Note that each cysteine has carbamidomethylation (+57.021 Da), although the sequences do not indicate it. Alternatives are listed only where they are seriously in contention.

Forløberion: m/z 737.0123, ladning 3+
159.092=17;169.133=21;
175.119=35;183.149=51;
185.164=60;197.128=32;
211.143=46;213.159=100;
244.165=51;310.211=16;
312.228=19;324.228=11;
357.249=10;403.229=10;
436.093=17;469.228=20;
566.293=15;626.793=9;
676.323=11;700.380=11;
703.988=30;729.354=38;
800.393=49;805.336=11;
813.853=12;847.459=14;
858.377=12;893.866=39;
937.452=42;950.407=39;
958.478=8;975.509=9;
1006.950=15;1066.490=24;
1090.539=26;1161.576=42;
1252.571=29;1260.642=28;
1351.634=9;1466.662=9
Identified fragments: y(1) at 175.12, y(3) at 403.23, y(4) at 566.29, y(5) at 729.35, y(6) at 800.39, y(7) at 937.45, y(7)++ at 469.23, y(8) at 1066.49, y(9) at 1252.57, y(9)++ at 626.79, y(10) at 1351.63, y(10)++ at 676.32, y(11) at 1466.66, y(12)++ at 813.85, y(13)++ at 893.87, y(14)++ at 950.41, y(15)++ at 1006.95, y(16)+++ at 703.99, b(2) at 197.13, b(3) at 310.21, b(7) at 858.38, y(12)-NH3++ at 805.34, a(2) at 169.13, PL-CO internal at 183.15, PL internal at 211.14, PLL internal at 324.23, CCD internal at 436.09, Imm-W at 159.09
First choice: VPLLCCDVWEHAYYLDR - 99%
PTMs: only the fixed ones | Theoretical neutral mass: 2208.0132 Da | Intensity explained: 64% | Bond coverage: 15 of 16 | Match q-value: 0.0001 | Protein: Superoxide dismutase (TGGT1_316310, A0A125YQN9) | Measured neutral mass: 2208.015 Da
Probable co-eluting peptide: VLVADQFDDLLPK (2+, m/z 736.90): b(2) at 213.16, y(2) at 244.17, b(3) at 312.23, y(3) at 357.25, y(6) at 700.38, y(7) at 847.46, y(8) at 975.51, y(9) at 1090.54, y(10) at 1161.58, y(11) at 1260.64

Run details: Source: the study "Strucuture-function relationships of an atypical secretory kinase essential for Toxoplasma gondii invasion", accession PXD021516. Organism: Toxoplasma gondii GT1. The digesting enzyme was trypsin. Instrument: Q Exactive Plus.